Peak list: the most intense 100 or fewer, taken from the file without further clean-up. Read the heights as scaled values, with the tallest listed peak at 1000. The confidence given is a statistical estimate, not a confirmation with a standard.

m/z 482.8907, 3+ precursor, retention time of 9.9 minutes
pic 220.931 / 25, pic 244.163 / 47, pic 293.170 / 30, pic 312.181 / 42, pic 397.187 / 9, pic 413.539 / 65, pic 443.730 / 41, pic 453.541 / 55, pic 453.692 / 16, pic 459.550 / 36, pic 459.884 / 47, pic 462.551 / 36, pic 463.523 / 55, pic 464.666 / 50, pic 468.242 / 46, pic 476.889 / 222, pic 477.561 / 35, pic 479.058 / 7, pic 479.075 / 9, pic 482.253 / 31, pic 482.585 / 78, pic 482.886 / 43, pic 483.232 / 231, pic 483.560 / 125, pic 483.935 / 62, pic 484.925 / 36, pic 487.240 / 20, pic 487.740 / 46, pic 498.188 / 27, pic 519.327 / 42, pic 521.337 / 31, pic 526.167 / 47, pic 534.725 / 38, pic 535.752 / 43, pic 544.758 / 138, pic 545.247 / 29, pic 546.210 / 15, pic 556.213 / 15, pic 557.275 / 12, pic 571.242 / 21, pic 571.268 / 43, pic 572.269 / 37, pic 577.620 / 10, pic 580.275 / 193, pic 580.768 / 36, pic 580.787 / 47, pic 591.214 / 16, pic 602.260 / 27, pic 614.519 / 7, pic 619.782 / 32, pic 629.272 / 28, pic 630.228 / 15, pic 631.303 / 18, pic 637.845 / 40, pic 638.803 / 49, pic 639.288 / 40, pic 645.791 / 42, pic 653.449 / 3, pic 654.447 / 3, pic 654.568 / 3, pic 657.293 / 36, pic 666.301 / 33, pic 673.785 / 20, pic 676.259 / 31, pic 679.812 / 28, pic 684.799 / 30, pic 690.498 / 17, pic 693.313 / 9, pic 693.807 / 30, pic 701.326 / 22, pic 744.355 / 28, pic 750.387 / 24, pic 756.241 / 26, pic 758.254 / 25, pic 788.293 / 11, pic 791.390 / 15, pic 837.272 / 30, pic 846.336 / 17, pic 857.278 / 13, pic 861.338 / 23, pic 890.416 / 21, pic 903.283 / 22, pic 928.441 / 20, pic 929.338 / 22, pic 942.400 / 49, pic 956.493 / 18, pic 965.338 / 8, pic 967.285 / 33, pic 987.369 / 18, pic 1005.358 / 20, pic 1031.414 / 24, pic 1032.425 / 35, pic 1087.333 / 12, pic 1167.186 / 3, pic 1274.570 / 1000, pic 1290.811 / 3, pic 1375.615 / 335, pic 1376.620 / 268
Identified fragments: 244.16: y2 | 519.33: y4 | 443.73: y7++ | 487.24: y8++ | 544.76: y9++ | 580.28: y10++ | 1274.57: y11 | 1375.62: y12 | 464.67: b9++ | 602.26: b11++ | 535.75: y9-H2O++ | 571.27: y10-H2O++ | 629.27: y11-NH3++ | 679.81: y12-NH3++ | 476.89: precursor-H2O+++ | 482.89: precursor+++ | 1376.62: y12 isotope
Top candidate: ATDADSHDDFKPK
Probability correct: 0.99
PTMs: none | Calculated monoisotopic mass: 1445.6423 Da | Taxon: Chlamydomonas reinhardtii | Neutral mass: 1445.650 Da | Cleavage: one end was not made by the enzyme

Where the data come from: The origin of the sample is Chlamydomonas reinhardtii. Experimental condition: material: purified mitochondria; extract: immunoprecipitation eluate. The proteins underwent trypsin digestion. The instrument was Q Exactive.